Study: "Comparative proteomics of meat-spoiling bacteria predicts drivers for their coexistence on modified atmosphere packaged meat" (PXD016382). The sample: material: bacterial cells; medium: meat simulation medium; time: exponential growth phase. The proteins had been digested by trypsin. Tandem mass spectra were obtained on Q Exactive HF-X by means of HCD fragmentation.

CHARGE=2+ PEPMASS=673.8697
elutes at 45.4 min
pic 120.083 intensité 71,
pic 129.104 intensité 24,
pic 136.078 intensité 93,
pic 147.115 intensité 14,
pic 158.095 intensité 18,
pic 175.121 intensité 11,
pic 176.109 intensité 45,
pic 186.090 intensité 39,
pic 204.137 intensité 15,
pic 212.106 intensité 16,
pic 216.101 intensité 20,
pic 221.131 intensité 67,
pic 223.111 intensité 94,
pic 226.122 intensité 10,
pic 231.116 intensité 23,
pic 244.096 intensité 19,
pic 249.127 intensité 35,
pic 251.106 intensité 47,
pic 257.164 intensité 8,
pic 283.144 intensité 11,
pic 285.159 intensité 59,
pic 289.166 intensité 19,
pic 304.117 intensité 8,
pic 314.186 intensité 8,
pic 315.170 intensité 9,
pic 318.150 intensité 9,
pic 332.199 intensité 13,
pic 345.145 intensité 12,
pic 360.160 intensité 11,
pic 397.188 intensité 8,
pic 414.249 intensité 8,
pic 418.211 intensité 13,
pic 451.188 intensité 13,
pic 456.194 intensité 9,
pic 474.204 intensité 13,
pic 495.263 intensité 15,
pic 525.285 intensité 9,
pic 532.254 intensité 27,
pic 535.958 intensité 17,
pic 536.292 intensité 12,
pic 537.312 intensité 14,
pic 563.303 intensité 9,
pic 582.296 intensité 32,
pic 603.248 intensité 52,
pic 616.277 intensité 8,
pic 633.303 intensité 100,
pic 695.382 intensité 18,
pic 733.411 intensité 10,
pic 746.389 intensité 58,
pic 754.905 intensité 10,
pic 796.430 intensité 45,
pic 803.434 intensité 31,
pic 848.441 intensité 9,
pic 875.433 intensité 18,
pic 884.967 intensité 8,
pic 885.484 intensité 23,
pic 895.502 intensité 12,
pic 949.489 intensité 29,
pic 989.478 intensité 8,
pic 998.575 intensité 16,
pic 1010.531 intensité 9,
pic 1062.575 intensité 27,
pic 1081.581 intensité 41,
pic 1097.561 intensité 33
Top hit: NAVITDAVLM[Oxidation]QR
Conf.: fairly confident, 90%
Explained intensity: 16%
Bonds covered: 7 of 11
Measured neutral mass: 1345.725 Da
Residues whose order the peaks leave open: N1-A2, A7-V8, L9-Q11
Peak identities:
175.121 → y1
563.303 → y4
733.411 → y6
848.441 → y7
949.489 → y8
1062.575 → y9
186.090 → b2
285.159 → b3
885.484 → y8-CH4SO
998.575 → y9-CH4SO
158.095 → a2
257.164 → a3